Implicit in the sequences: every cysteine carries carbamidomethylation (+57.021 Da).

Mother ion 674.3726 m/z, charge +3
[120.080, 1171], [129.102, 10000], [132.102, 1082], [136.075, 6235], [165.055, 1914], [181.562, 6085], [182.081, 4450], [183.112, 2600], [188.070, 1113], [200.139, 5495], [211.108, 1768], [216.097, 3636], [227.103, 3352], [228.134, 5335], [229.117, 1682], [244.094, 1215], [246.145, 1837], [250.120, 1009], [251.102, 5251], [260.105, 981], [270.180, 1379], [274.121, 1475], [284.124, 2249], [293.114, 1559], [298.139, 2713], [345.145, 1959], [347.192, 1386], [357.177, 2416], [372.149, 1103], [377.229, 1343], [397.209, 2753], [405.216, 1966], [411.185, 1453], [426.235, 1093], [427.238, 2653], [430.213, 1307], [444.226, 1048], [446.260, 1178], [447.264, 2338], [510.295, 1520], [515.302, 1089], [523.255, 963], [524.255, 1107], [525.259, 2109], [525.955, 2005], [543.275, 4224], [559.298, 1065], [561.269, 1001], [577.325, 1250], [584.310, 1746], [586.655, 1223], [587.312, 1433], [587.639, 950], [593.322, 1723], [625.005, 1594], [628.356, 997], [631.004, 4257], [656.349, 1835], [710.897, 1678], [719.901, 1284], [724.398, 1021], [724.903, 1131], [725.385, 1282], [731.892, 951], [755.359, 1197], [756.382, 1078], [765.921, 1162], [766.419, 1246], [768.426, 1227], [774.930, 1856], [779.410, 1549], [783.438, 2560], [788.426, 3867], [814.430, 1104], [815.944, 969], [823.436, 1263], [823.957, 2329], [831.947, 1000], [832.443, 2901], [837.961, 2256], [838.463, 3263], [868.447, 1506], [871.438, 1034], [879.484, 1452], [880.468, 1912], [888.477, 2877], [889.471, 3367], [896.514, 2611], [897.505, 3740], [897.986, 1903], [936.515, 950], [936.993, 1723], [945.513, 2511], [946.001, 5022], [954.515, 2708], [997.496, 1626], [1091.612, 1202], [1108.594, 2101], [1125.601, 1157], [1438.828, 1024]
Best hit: LNEQVKAIKELGDHVTNL [firm, 99%]
Modifications: none | Molecular formula: C88H149N25O29 | Explained intensity: 36% | Taxon: Homo sapiens
Interpreted peaks: 200.139 a2 | 228.134 b2 | 946.001 y17-NH3++ | 788.426 b14++ | 897.505 y16++ | 838.463 b15++ iso1 | 888.477 b16++ | 954.515 y17++ | 896.514 b8 | 783.438 b7 | 945.513 b17++ | 357.177 b3 | 823.957 y15-H2O++ | 837.961 b15++ | 246.145 y2 | 211.108 b2-NH3 | 584.310 b5 | 936.993 b17-NH3++ | 229.117 y2-NH3 | 710.897 b13-H2O++ | 997.496 y9 | 779.410 b14-H2O++ | 868.447 y8 | 879.484 b8-NH3 | 347.192 y3 | 719.901 b13++ | 577.325 b10++ | 766.419 b7-NH3 | 755.359 y7 | 446.260 y4 | 1125.601 y10 | 372.149 internal NEQ | 132.102 y1 | 936.515 b17-H2O++

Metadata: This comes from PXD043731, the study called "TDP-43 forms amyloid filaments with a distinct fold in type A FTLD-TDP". The sample was sourced from Homo sapiens. Proteolytic enzyme: chymotrypsin. Spectra were recorded on Orbitrap Eclipse using HCD fragmentation.